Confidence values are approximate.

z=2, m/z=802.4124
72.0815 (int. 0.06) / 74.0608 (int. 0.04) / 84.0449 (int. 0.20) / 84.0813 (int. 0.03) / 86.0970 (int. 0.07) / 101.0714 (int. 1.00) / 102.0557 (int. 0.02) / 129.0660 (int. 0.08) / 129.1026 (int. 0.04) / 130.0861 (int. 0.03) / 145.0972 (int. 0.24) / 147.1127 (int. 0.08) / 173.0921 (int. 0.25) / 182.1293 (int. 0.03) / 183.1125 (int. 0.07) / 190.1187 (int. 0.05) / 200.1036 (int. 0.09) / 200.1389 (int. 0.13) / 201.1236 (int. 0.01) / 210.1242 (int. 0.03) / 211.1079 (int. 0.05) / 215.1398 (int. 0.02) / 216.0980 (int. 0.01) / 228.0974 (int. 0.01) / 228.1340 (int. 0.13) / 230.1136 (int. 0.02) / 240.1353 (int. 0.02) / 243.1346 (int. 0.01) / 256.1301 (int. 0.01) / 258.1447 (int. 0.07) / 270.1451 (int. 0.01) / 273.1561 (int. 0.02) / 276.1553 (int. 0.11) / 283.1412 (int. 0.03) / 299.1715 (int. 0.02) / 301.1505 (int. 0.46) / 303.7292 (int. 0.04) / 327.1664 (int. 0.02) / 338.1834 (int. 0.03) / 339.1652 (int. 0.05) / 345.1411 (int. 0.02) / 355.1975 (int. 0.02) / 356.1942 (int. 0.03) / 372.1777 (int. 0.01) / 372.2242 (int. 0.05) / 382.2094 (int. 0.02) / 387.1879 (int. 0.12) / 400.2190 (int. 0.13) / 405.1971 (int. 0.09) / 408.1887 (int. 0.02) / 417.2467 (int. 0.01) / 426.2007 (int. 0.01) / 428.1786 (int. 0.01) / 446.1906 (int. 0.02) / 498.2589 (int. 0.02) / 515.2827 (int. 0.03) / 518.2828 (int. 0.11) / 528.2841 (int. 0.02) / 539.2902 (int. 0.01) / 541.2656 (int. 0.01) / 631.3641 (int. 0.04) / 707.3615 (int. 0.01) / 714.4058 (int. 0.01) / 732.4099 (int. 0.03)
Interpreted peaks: 147.1127 y1 +K, 276.1553 y2 +E, 405.1971 y3 +E, 518.2828 y4 +L, 631.3641 y5 +L, 732.4099 y6 +T, 173.0921 b2 +TA, 301.1505 b3 +Q, 400.2190 b4 +V, 129.1026 y1-H2O, 130.0861 y1-NH3, 258.1447 y2-H2O, 387.1879 y3-H2O, 714.4058 y6-H2O, 707.3615 y12-H2O++, 283.1412 b3-H2O, 382.2094 b4-H2O, 74.0608 a1, 145.0972 a2, 273.1561 a3, 372.2242 a4, 200.1036 internal AQ, 200.1389 internal QV-CO, 215.1398 internal TL, 216.0980 internal QS, 228.1340 internal QV, 230.1136 internal QT, 243.1346 internal LE, 299.1715 internal AQV, 345.1411 internal QSE, 356.1942 internal QVQ, 372.1777 internal LEE, 446.1906 internal SEQT, 72.0815 Imm-V, 84.0449 Imm-E-H2O, 84.0813 Imm-K-NH3, 86.0970 Imm-L/I, 101.0714 Imm-Q, 102.0557 Imm-E
Interpretation: TAQVQSEQTLLEEK
Estimated probability: 0.99
Precursor mass error: +0.1 ppm
Cleavages seen: 9 of 13
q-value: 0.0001
Measured neutral mass: 1602.810 Da

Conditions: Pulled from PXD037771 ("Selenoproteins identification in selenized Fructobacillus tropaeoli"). The sample under study is from Fructobacillus tropaeoli. Conditions of this sample: strain: CRL 2034; material: cell-free extract; medium: MRSf; time: 24 h growth; extract: size-exclusion chromatography selenium peak fraction, trypsin digest. Digested with trypsin. Data were collected with HCD fragmentation on Q Exactive HF.